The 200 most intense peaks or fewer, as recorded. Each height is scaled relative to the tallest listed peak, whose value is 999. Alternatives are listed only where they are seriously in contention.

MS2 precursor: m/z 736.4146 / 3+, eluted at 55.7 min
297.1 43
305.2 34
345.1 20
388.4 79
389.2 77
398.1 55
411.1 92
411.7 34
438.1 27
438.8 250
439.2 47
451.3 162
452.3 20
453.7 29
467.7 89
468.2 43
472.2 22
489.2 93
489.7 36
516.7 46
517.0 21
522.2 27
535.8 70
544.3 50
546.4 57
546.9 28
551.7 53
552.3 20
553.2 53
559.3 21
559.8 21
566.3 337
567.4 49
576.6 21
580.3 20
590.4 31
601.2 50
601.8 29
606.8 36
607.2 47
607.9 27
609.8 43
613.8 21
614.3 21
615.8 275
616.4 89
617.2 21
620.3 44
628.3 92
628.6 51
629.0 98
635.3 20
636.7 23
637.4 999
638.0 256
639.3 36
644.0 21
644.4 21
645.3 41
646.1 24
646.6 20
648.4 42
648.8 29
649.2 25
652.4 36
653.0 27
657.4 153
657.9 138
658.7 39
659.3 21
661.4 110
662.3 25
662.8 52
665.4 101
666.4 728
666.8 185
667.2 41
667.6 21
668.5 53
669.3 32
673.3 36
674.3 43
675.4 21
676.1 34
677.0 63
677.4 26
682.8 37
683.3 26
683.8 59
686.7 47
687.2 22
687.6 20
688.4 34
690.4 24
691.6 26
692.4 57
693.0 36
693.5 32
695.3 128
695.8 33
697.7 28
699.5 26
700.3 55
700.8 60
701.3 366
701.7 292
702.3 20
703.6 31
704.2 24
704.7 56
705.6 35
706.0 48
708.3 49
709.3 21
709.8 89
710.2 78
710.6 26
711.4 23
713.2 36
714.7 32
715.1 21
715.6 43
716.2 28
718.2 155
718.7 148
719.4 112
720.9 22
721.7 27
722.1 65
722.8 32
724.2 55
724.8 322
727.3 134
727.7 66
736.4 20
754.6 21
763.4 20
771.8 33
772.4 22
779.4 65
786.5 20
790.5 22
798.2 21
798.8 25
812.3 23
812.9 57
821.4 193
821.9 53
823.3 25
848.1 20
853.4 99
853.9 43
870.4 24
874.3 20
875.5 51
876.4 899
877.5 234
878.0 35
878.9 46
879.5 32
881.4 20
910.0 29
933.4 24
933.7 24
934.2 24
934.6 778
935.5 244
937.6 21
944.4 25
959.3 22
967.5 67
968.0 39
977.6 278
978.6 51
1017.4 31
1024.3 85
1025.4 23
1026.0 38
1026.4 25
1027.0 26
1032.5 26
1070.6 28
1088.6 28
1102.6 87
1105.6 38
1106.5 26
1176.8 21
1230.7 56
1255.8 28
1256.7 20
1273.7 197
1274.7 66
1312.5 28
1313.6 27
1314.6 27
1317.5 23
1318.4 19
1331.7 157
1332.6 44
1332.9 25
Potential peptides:
1. LC(+57.02)DLK(+304.21)PAQTPNVDK(+304.21), 0.99
Calculated monoisotopic mass: 2206.2277 Da
Precursor mass error: -2.6 ppm
Share of listed intensity explained: 46%
Bond coverage: 9 of 13
Protein: Putative large multi-functional protein (KY5_0679, A0A291Q2I4)
Protein positions: 51-64
Protein's organism: Streptomyces formicae
Observed mass: 2206.222 Da
Identified fragments: 451.3 y1, 566.3 y2, 665.4 y3, 779.4 y4, 876.4 y5, 438.8 y5^2, 977.6 y6, 489.2 y6^2, 1105.6 y7, 1273.7 y9, 637.4 y9^2, 853.4 y10^2, 934.6 b5, 467.7 b5^2, 1102.6 b7, 1230.7 b8, 615.8 b8^2, 1331.7 b9, 666.4 b9^2, 821.4 b12^2, 657.4 b9-18^2, 452.3 y1+i, 567.4 y2+i, 877.5 y5+i, 935.5 b5+i, 978.6 y6+i, 1106.5 y7+i, 1274.7 y9+i, 1332.6 b9+i

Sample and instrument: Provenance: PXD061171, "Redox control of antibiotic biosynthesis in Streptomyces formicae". Sampled organism(s): Streptomyces formicae. Recorded for this sample: material: whole-cell biomass; medium: SFM agar; time: 5 days growth. Digestion protease: trypsin. The measurements used Orbitrap Eclipse as the mass spectrometer and CID for fragmentation. Fragment m/z values are accurate only to about 0.5.